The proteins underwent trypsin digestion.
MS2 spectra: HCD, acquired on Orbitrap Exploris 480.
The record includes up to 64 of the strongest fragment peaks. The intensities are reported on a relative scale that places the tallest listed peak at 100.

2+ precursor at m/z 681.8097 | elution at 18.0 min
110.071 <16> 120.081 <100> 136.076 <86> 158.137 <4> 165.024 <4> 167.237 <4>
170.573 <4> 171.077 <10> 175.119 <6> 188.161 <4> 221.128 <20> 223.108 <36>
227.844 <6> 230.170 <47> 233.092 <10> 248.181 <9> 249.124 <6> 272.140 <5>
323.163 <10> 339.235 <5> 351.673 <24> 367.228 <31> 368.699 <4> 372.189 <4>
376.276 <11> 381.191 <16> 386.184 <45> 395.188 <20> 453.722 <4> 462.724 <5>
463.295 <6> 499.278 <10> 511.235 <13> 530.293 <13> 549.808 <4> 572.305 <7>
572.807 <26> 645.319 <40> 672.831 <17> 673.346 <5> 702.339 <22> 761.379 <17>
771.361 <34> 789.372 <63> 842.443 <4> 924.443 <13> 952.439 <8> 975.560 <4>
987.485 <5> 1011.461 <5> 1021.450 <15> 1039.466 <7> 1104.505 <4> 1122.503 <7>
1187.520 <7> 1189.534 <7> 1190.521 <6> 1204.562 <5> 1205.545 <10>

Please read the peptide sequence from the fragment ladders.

The 2+ precursor ion, m/z 681.8097, has neutral mass 1361.605 Da.

b fragments, read from the N-terminus, starting with one proton (1.007):
b1 367.228: +366.221 = H with the terminal +229.16
b2 530.293: +163.065 = Y
b3 645.319: +115.026 = D
b4 702.339: +57.020 = G
b5 789.372: +87.033 = S
b6 952.439: +163.067 = Y
b7 1039.466: +87.027 = S
What is left from the last b ion to MH+ less water: 305.14 = a gap, left open

What the steps support is (tmt)-HYDGSYS[gap 305.14]; they leave the rest open.

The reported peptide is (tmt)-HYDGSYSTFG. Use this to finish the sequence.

305.14: TFG, 305.138 by calculation
Whole peptide: calculated 1361.609 Da, measured 1361.605.

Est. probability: 99%
Peak identities: imm. H = 110.07, imm. F = 120.08, imm. Y = 136.08, TF-CO internal = 221.13, y2 = 223.11, intact tag = 230.17, TF internal = 249.12, a1 = 339.24, b1 = 367.23, b5-H2O^2 = 386.18, b5^2 = 395.19, b7-H2O^2 = 511.24, b2 = 530.29, b3 = 645.32, b4 = 702.34, a5 = 761.38, b5-H2O = 771.36, b5 = 789.37, a6 = 924.44, b6 = 952.44, b7-H2O = 1021.45, b7 = 1039.47, b8-H2O = 1122.50